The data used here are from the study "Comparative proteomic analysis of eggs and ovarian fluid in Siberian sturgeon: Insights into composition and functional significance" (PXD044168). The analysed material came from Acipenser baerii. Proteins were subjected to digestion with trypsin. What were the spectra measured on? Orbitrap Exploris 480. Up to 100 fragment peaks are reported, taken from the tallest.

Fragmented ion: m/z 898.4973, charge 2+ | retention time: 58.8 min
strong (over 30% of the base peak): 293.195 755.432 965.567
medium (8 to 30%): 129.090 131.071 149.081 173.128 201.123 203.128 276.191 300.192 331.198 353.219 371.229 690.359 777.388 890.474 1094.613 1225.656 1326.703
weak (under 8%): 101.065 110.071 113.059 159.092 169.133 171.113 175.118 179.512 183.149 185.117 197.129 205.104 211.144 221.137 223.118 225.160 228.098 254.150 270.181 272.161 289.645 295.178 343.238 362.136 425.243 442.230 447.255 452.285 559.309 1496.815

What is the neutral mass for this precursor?
Using (m/z − 1.00728) × 2, the mass is 1794.980 Da.

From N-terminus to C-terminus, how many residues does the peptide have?
Length: 17 residues.

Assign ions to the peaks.
755.432 y7; 965.567 y9; 1326.703 y12; 371.229 b4; 201.123 b2; 300.192 b3; 331.198 y3; 1094.613 y10; 173.128 a2; 1225.656 y11; 353.219 b4-H2O; 559.309 y5; 425.243 PVVE internal; 1496.815 y14; 442.230 y4-H2O; 270.181 VVA internal; 254.150 AVT-H2O internal; 272.161 AVT internal; 452.285 b5-H2O; 362.136 TME internal

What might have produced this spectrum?
#1 TVVAVTMEPIPVVEPSK, confident, 99%

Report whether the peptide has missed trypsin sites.
No missed sites.